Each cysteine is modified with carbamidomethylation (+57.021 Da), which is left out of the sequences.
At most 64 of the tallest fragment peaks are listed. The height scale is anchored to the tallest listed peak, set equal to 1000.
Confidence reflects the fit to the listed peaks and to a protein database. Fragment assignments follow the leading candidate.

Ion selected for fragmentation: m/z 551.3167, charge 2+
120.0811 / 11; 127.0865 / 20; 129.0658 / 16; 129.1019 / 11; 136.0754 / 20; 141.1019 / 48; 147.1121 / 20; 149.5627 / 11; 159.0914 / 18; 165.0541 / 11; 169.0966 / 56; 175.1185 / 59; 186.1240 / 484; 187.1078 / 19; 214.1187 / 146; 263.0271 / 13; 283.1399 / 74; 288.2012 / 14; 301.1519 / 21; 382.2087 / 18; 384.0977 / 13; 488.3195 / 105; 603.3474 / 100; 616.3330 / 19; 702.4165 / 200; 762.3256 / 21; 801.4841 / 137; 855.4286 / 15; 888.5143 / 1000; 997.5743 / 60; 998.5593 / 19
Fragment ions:
175.1185: y(1)
488.3195: y(4)
603.3474: y(5)
702.4165: y(6)
801.4841: y(7)
888.5143: y(8)
214.1187: b(2)
301.1519: b(3)
283.1399: b(3)-H2O
382.2087: b(4)-H2O
186.1240: a(2)
169.0966: int(VS-H2O)
187.1078: int(VS)
Assignment: NVSVVDLTVR - 99%
Modifications: none
Formula: C47H84N14O16
Explained intensity: 87%
Backbone bonds with an ion: 6 of 9
Observed mass: 1100.619 Da
Residues the ladder does not order: N1-V2, L7-V9

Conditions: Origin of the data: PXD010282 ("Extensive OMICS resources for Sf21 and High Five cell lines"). Species in the dataset: Spodoptera frugiperda and Trichoplusia ni. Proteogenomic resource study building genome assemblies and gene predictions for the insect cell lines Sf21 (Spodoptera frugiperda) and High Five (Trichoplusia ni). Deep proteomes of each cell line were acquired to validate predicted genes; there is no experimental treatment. The sample: strain: High Five; material: cells; extract: tryptic peptides, high pH reversed-phase prefractionated; method: MaxQuant Andromeda peak list, HCD FTMS. Digestion enzyme: trypsin. Fragment peaks have been charge-reduced to 1+ wherever their charge could be determined.